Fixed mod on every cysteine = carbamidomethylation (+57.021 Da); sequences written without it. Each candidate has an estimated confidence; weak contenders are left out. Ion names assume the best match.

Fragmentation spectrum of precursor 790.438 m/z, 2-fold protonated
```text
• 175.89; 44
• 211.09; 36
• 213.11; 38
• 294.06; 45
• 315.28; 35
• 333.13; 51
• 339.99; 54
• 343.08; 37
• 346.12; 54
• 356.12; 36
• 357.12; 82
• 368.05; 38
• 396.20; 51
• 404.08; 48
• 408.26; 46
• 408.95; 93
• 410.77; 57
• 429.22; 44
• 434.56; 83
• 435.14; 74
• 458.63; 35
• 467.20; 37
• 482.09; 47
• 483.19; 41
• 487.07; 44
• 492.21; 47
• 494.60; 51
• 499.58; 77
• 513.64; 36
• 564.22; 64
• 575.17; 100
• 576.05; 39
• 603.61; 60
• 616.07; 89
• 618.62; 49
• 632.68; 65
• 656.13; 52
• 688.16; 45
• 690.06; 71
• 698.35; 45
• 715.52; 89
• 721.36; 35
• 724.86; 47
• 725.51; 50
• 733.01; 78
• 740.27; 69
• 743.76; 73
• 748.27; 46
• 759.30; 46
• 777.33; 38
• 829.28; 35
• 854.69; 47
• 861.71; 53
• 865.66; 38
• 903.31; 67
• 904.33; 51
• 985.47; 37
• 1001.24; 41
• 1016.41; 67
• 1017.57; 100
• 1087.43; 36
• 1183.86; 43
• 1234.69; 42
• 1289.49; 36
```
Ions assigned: [(333.13, "y3 +ASR"), (575.17, "y5 +EL"), (903.31, "y8 +TVQ"), (1016.41, "y9 +I"), (435.14, "b4"), (564.22, "b5 +E"), (294.06, "a3"), (576.05, "y5 iso1")]
Putative peptide: (pyro)-QPILEITVQELASR
Estimated confidence: probable, 90%
Also possible: none
Modifications: cyclisation to pyroglutamate on the N-terminus; Explained intensity: 15%; Cleavages seen: 5 of 13; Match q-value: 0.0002; Protein's organism: Trichodesmium erythraeum; Precursor neutral mass: 1578.861 Da; Residues the ladder does not order: Q1-L4, T7-Q9, E10-L11, A12-R14

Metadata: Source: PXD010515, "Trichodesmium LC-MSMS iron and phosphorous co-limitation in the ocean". Source species: Trichodesmium erythraeum IMS101. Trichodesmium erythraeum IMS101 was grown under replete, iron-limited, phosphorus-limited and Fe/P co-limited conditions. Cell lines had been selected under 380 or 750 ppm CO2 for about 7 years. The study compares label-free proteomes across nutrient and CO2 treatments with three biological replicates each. Conditions of this sample: strain: IMS101. Proteolysis was carried out with trypsin. Instrument = Orbitrap Fusion. Fragment masses are of low resolution, good to about 0.5 m/z.